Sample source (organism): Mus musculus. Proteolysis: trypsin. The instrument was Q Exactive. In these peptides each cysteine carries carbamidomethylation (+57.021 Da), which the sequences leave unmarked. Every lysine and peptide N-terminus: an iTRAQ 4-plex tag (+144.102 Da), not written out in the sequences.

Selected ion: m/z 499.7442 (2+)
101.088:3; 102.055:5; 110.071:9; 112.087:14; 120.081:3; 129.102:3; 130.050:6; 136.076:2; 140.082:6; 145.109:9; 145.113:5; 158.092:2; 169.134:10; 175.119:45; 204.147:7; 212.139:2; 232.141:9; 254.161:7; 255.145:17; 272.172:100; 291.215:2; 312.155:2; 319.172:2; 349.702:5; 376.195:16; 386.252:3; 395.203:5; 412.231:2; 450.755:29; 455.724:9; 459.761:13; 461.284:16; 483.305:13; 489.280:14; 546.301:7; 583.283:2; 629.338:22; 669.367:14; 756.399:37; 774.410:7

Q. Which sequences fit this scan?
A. SSGLGT[+79.9663]PR
ID confidence: firm, 99%
Alternatives: none

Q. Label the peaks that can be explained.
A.
m/z 272.17: y2
m/z 175.12: y1
m/z 450.76: precursor-98^2
m/z 629.34: b6-98
m/z 255.15: y2-17
m/z 376.20: b3
m/z 461.28: a4
m/z 669.37: y7-98
m/z 112.09: imm. R-17
m/z 489.28: b4
m/z 232.14: b1
m/z 145.11: cleaved tag
m/z 546.30: b5
m/z 254.16: y2-18
m/z 204.15: a1
m/z 319.17: b2
m/z 412.23: y4-98
m/z 158.09: y1-17

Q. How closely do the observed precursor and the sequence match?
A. Calculated m/z: 499.7431; error: +2.3 ppm.

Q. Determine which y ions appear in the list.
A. y1 and y2.